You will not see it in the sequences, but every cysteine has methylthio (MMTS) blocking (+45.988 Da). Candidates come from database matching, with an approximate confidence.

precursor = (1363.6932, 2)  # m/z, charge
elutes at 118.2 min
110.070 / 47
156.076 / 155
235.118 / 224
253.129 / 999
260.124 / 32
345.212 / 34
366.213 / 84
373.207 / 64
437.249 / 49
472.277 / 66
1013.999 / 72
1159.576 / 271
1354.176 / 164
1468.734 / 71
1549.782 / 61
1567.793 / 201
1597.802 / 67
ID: TTGIVLDTGDGVTHTVPIYEGYALPH, high
Mods: none; Elemental formula: C123H188N30O40; Calculated monoisotopic mass: 2725.3599 Da; Precursor mass error: +4.4 ppm; Explained intensity: 94%; Backbone bonds with an ion: 11 of 25; Specificity: one end was not made by the enzyme
Peak identities: 110.07 is imm H; 156.08 is y1; 235.12 is y2-H2O; 253.13 is y2; 260.12 is b3; 345.21 is a4; 366.21 is y3; 373.21 is b4; 437.25 is y4; 472.28 is b5; 1014.00 is y19^2; 1159.58 is y10; 1468.73 is b15; 1549.78 is b16-H2O; 1567.79 is b16; 1597.80 is y14

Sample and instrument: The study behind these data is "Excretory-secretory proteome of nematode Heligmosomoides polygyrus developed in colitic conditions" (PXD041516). Source organism: Heligmosomoides polygyrus bakeri. Sample conditions: material: excretory-secretory products; time: L4 stage (6 days post infection). The peptides result from digestion with trypsin. Tandem mass spectra were obtained on LTQ Orbitrap Elite.